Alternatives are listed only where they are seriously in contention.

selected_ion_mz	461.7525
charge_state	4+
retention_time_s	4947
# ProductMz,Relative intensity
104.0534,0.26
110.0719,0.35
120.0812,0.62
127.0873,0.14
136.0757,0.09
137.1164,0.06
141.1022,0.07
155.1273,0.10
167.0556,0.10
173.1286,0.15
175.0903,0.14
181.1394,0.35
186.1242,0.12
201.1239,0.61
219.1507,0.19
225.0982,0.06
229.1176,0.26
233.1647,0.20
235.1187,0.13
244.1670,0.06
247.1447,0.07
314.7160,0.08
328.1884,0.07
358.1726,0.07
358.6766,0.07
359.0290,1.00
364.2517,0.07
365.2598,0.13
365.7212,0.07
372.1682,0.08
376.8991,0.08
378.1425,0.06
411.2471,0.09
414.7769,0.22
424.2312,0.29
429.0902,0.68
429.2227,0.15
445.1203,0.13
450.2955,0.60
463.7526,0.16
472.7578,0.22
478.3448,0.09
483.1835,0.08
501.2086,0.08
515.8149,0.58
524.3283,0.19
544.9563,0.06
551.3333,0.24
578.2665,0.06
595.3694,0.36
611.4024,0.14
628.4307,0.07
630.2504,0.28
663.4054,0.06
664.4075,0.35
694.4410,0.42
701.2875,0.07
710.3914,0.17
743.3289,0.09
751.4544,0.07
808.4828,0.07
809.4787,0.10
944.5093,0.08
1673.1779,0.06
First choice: FSHEEIAMATVTALR[Label:13C(6)]R[Label:13C(6)]
Confidence: 0.99
Close rivals: none close
Modifications: a heavy SILAC label on R15 and a heavy SILAC label on R16 | Molecular formula: C67[13C]12H130N24O24S | Calculated monoisotopic mass: 1842.9813 Da | Error: -0.2 ppm | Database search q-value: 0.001 | Protein match: Fructose-bisphosphate aldolase A (ALDOA, P04075) | Species: Homo sapiens | Precursor neutral mass: 1842.981 Da | Order not shown by the fragments: F1-H3, T12-R15
Interpreted peaks: y1 (181.1394) | y5 (628.4307) | y5^2+ (314.7160) | y6^2+ (364.2517) | y7^2+ (414.7769) | y8^2+ (450.2955) | y9^2+ (515.8149) | y10^2+ (551.3333) | b3 (372.1682) | b4 (501.2086) | b5 (630.2504) | b6 (743.3289) | y5-NH3 (611.4024) | internal-SHEE (483.1835) | M immonium (104.0534) | H immonium (110.0719) | F immonium (120.0812)

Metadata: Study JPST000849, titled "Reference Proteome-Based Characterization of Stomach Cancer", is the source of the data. Sample source (organism): Homo sapiens. The sample: strain: SNU-1; material: cells; health: stomach cancer; fraction: fraction 7. The digest was prepared with trypsin. Instrument = Q Exactive; fragmentation = HCD.